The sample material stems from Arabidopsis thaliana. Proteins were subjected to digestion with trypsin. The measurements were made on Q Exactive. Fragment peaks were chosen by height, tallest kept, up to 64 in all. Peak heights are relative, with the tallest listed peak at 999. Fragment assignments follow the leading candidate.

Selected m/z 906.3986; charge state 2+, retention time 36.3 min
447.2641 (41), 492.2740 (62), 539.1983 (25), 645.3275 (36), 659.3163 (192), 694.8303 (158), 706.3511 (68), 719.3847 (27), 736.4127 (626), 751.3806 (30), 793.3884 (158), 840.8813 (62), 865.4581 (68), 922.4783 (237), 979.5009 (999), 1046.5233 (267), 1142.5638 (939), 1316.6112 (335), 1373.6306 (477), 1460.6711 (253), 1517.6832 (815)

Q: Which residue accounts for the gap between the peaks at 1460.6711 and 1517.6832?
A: The distance between the peaks is 57.0121, which fits the residue mass of glycine (G), 57.0215.

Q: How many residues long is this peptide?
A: Residue count: 16.

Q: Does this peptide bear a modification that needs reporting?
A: Yes - propionamide on C6.

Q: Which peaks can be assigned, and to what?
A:
- y6-NH3, 719.38
- y6, 736.41
- y15++, 840.88
- y7, 865.46
- y8, 922.48
- y9, 979.50
- y10, 1142.56
- y11, 1316.61
- y12, 1373.63
- y13, 1460.67
- y14, 1517.68

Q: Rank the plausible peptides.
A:
* MYGSGC[Propionamide]YGGEPFFVAR [fairly high, 90%]

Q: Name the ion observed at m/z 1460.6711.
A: Identity of m/z 1460.6711: y13 - the last 13 residues (SGCYGGEPFFVAR), charge 1+.

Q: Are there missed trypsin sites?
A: Zero missed sites.